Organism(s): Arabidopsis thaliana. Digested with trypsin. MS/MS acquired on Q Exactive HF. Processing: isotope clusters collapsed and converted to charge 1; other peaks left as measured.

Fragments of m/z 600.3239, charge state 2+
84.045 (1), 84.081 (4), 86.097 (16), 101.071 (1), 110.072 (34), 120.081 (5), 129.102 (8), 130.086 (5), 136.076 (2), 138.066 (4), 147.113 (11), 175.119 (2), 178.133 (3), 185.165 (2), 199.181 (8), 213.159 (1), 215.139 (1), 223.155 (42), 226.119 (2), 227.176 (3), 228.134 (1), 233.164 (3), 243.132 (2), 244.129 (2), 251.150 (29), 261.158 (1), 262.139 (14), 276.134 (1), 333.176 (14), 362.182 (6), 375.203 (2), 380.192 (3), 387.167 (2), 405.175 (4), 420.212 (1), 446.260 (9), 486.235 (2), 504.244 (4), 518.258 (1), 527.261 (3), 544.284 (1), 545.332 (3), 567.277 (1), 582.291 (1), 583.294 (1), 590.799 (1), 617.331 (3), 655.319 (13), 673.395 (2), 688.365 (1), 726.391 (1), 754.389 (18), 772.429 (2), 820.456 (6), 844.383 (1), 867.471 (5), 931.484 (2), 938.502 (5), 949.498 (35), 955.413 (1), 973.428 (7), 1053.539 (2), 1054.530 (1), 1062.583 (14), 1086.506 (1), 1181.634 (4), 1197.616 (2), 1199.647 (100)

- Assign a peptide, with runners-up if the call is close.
  HIEFQVLADK (near certain)

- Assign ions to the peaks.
  84.045: immonium E-H2O, 84.081: immonium K-NH3, 86.097: immonium L/I, 101.071: immonium Q, 110.072: immonium H, 120.081: immonium F, 129.102: y1-H2O, 130.086: y1-NH3, 147.113: y1, 185.165: internal VL-CO, 213.159: internal VL, 215.139: internal IE-CO, 223.155: a2, 228.134: internal QV, 243.132: internal IE, 244.129: y2-H2O, 251.150: b2, 262.139: y2, 276.134: internal FQ, 333.176: y3, 362.182: b3-H2O, 375.203: internal FQV, 380.192: b3, 387.167: internal EFQ-H2O, 405.175: internal EFQ, 446.260: y4, 504.244: internal EFQV, 518.258: internal IEFQ, 527.261: b4, 545.332: y5, 655.319: b5, 726.391: a6, 754.389: b6, 820.456: y7, 867.471: b7, 931.484: y8-H2O, 938.502: b8, 949.498: y8, 1053.539: b9, 1062.583: y9, 1199.647: parent